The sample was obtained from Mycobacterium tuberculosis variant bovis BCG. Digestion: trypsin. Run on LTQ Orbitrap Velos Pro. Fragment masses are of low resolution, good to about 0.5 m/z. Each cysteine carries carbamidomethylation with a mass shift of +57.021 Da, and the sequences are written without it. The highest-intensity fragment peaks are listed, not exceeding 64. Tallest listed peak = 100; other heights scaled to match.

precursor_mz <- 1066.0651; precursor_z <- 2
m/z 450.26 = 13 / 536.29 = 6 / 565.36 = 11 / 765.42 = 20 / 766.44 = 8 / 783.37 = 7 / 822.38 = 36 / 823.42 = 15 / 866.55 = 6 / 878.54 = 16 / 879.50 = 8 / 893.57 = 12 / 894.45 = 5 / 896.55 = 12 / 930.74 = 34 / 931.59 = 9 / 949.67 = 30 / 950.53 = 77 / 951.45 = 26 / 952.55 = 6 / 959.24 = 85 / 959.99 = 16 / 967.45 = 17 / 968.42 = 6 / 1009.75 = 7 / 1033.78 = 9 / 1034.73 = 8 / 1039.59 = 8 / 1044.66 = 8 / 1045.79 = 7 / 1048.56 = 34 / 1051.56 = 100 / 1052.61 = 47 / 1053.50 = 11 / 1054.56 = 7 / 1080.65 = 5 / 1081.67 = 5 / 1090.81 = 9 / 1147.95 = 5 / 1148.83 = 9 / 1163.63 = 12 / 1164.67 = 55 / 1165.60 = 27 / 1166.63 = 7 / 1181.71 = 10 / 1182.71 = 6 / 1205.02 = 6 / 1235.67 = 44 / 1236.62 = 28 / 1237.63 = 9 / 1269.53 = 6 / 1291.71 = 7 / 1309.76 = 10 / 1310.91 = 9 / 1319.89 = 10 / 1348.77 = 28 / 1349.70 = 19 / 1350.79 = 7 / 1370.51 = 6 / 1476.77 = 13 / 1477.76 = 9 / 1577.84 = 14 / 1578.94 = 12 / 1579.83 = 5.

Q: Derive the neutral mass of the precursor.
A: 2130.116 Da = 2 × (m/z − 1.00728).

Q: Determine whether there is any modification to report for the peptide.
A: No reportable modification.

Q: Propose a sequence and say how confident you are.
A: LTGPGGATQLAITGAGSIDQFR
Est. probability: 99%

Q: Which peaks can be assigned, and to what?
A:
450.26  y3
536.29  b7-H2O
565.36  y4
765.42  y6 or b9-H2O
783.37  b9
822.38  y7
823.42  y7 13C
878.54  b10-H2O
893.57  y8
894.45  y8 13C
896.55  b10
930.74  y19(2+)
950.53  y9
951.45  y9 13C
959.24  y20(2+)
967.45  b11
968.42  b11 13C
1009.75  y21(2+)
1051.56  y10
1052.61  y10 13C
1080.65  b12
1163.63  b13-H2O
1164.67  y11
1165.60  y11 13C
1181.71  b13
1182.71  b13 13C
1235.67  y12
1236.62  y12 13C
1291.71  b15-H2O
1309.76  b15
1310.91  b15 13C
1348.77  y13
1476.77  y14
1477.76  y14 13C
1577.84  y15
1578.94  y15 13C

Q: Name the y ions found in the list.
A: y3, y4, y7, y8, y9, y10, y11, y12, y13, y14, y15, y19, y20 and y21.

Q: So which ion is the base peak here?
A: The ion at m/z 1051.56 is y10, corresponding to the last 10 residues (TGAGSIDQFR), charge 1+.